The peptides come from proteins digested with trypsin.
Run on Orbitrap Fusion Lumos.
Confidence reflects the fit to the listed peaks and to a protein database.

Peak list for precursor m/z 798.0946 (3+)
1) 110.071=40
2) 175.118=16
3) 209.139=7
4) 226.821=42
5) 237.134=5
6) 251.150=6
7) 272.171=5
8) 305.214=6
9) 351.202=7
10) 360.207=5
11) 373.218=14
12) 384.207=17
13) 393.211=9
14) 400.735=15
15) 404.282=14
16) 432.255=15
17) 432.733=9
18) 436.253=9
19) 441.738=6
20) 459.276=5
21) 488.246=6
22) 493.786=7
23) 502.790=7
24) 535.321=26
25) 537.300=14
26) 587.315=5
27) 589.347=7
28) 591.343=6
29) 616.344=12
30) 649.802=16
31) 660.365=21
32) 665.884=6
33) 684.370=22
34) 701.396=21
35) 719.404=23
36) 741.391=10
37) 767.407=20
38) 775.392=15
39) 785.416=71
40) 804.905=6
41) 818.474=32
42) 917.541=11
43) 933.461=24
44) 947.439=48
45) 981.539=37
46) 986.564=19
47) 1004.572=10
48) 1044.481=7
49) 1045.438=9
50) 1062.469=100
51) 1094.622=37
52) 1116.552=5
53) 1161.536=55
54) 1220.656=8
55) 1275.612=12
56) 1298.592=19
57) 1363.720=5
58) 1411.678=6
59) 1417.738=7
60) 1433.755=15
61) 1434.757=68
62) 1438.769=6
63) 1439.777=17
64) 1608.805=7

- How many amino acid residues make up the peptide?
  The peptide is 20 residues long.

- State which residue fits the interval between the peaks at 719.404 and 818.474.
  With a residue mass of 99.068, valine (V) matches the gap of 99.070.

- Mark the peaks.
  - y1, 175.118
- y2, 272.171
- y3, 373.218
- y4, 488.246
- y5, 587.315
- y9, 933.461
- y12, 1275.612
- b1, 404.282
- b2, 535.321
- b4, 719.404
- b5, 818.474
- b6, 917.541
- b7, 1004.572
- b4-H2O, 701.396
- b7-H2O, 986.564
- tag ion, 305.214

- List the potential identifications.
  1. [TMTpro]-VMPSVVSINVEGSTTVN[Deamidated]TPR (0.98)

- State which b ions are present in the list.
  b1, b2, b4, b5, b6 and b7.

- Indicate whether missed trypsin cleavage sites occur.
  None were missed.

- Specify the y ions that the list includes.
  y1, y2, y3, y4, y5, y9 and y12.